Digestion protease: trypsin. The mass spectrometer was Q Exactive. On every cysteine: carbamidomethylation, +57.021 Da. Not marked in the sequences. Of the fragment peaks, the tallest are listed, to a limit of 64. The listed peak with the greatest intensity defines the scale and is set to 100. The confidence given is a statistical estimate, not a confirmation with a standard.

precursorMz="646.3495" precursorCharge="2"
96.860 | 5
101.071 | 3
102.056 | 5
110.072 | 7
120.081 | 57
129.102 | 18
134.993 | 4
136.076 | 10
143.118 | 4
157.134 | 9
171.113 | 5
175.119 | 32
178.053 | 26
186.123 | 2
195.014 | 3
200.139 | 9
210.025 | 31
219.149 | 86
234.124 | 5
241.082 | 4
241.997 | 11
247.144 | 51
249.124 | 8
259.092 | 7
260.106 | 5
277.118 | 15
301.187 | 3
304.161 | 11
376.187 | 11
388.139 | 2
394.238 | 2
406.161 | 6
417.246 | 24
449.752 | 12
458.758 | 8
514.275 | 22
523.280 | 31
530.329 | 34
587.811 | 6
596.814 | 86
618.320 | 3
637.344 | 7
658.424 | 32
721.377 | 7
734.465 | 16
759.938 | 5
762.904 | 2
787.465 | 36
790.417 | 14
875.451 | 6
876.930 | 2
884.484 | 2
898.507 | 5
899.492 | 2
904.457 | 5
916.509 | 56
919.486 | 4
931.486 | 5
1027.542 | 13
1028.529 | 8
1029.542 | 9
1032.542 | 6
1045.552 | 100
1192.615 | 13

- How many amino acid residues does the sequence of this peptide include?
  Length: 10 residues.

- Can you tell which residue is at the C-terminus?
  R, arginine.

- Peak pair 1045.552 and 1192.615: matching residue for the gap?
  Gap 147.063: phenylalanine (F), residue mass 147.068.

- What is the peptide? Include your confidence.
  VFEEEKLLER (confidence 99%)

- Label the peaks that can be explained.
  102.06 = imm. E | 120.08 = imm. F | 175.12 = y1 | 219.15 = a2 | 241.08 = internal EE-H2O | 247.14 = b2 | 249.12 = internal FE-CO | 259.09 = internal EE | 277.12 = internal FE | 304.16 = y2 | 376.19 = b3 | 394.24 = y6²⁺ | 406.16 = internal FEE | 417.25 = y3 | 449.75 = y7-H2O²⁺ | 458.76 = y7²⁺ | 514.28 = y8-H2O²⁺ | 523.28 = y8²⁺ | 530.33 = y4 | 587.81 = y9-H2O²⁺ | 596.81 = y9²⁺ | 637.34 = parent-H2O²⁺ | 658.42 = y5 | 787.47 = y6 | 875.45 = b7 | 898.51 = y7-H2O | 916.51 = y7 | 1027.54 = y8-H2O | 1028.53 = y8-NH3 | 1045.55 = y8 | 1192.62 = y9

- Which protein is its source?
  5-aminovalerate aminotransferase DavT (davT, Q9I6M4), residues 315 to 324.